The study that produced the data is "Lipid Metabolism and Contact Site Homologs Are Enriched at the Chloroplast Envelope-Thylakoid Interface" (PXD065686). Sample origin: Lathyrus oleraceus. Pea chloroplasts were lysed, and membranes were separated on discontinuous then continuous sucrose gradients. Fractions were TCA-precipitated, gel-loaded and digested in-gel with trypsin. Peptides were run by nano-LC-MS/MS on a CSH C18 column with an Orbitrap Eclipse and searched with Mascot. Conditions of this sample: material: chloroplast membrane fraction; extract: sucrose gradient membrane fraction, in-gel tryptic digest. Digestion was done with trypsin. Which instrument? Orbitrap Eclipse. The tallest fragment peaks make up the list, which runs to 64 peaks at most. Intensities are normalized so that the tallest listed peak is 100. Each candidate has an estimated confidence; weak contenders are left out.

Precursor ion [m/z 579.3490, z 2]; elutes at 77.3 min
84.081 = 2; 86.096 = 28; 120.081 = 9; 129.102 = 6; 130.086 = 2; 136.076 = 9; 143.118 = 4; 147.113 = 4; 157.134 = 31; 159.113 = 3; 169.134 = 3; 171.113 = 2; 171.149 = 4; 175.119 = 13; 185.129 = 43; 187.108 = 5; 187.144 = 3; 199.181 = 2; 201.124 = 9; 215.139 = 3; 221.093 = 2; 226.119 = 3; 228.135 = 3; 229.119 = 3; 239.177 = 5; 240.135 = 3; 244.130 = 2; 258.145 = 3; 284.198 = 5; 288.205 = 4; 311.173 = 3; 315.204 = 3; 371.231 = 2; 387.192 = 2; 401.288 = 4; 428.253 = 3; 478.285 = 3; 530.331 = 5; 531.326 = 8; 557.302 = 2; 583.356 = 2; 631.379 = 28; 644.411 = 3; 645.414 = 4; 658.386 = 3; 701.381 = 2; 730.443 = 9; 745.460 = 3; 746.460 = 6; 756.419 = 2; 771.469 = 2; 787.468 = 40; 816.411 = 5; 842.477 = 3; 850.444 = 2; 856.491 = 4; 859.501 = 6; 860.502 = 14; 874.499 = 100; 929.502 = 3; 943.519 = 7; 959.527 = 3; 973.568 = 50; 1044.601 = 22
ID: IAVSGVTELLR - 0.99
Precursor error: +1.6 ppm
Explained intensity: 74%
Bonds covered: 10 of 10
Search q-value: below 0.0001
Protein: NTF2-like domain-containing protein (KIW84_063967, A0A9D5AAE6)
Protein positions: 50-60
Organism: Pisum sativum
Observed mass: 1156.683 Da
Peaks accounted for: 86.096 L/I immonium; 143.118 internal AV-CO; 157.134 a2; 159.113 internal VS-CO; 171.113 internal AV; 175.119 y1; 185.129 b2; 187.108 internal VS; 201.124 internal VT; 226.119 internal VSG-H2O; 240.135 internal AVS-H2O; 244.130 internal VSG; 258.145 internal AVS; 284.198 b3; 288.205 y2; 371.231 b4; 401.288 y3; 428.253 b5; 478.285 y9-H2O^2; 530.331 y4; 631.379 y5; 730.443 y6; 787.468 y7; 856.491 y8-H2O; 874.499 y8; 973.568 y9; 1044.601 y10
Likely interfering peptide: LAINTIGSLVR (2+, m/z 578.86): 531.326 y5; 644.411 y6; 745.460 y7; 859.501 y8